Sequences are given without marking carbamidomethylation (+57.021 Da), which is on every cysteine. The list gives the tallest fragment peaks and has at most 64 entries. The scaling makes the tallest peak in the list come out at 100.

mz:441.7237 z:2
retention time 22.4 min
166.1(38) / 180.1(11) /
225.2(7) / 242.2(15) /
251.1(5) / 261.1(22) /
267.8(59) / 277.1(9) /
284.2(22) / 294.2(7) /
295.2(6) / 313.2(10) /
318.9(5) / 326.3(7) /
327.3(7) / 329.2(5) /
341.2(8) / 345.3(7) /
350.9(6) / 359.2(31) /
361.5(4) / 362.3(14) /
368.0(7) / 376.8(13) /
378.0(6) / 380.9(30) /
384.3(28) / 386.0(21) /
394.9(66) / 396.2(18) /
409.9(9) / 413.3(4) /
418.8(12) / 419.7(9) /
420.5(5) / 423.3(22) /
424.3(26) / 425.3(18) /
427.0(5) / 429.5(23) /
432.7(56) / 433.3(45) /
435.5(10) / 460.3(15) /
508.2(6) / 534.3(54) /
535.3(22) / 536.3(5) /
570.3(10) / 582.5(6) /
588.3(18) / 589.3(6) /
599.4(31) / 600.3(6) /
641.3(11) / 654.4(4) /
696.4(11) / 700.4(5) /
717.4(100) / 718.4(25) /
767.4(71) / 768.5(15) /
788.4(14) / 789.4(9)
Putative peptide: KLAM(ox)QEF
ID confidence: 0.99
Modifications: oxidation on M4
Formula: C39H63N9O12S
Error: +1.3 ppm
Intensity explained: 32%
Termini: one end was not made by the enzyme
Residues whose order the peaks leave open: K1-L2
Explained peaks:
166.1(38) y1 / 180.1(11) n/a /
225.2(7) b2-NH3 / 242.2(15) b2 /
251.1(5) n/a / 261.1(22) n/a /
267.8(59) n/a / 277.1(9) y2-H2O /
284.2(22) n/a / 294.2(7) n/a /
295.2(6) n/a / 313.2(10) b3 /
318.9(5) n/a / 326.3(7) n/a /
327.3(7) n/a / 329.2(5) n/a /
341.2(8) n/a / 345.3(7) n/a /
350.9(6) n/a / 359.2(31) b6^2+ /
361.5(4) n/a / 362.3(14) n/a /
368.0(7) n/a / 376.8(13) n/a /
378.0(6) n/a / 380.9(30) n/a /
384.3(28) n/a / 386.0(21) n/a /
394.9(66) n/a / 396.2(18) n/a /
409.9(9) n/a / 413.3(4) n/a /
418.8(12) n/a / 419.7(9) n/a /
420.5(5) n/a / 423.3(22) y3 /
424.3(26) n/a / 425.3(18) n/a /
427.0(5) n/a / 429.5(23) n/a /
432.7(56) precursor-H2O^2+ / 433.3(45) n/a /
435.5(10) n/a / 460.3(15) b4 /
508.2(6) n/a / 534.3(54) n/a /
535.3(22) n/a / 536.3(5) n/a /
570.3(10) y4 / 582.5(6) n/a /
588.3(18) b5 / 589.3(6) b5 isotope /
599.4(31) n/a / 600.3(6) n/a /
641.3(11) y5 / 654.4(4) n/a /
696.4(11) n/a / 700.4(5) b6-NH3 /
717.4(100) b6 / 718.4(25) b6 isotope /
767.4(71) n/a / 768.5(15) n/a /
788.4(14) n/a / 789.4(9) n/a

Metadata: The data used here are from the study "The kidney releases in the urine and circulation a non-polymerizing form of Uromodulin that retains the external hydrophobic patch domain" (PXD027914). This one is from Homo sapiens. Sample conditions: method: Orbitrap Fusion Lumos, chymotrypsin digest, CID. Digestion enzyme: chymotrypsin. MS2 fragmentation method: CID. Expect fragment mass errors of up to 0.5 m/z.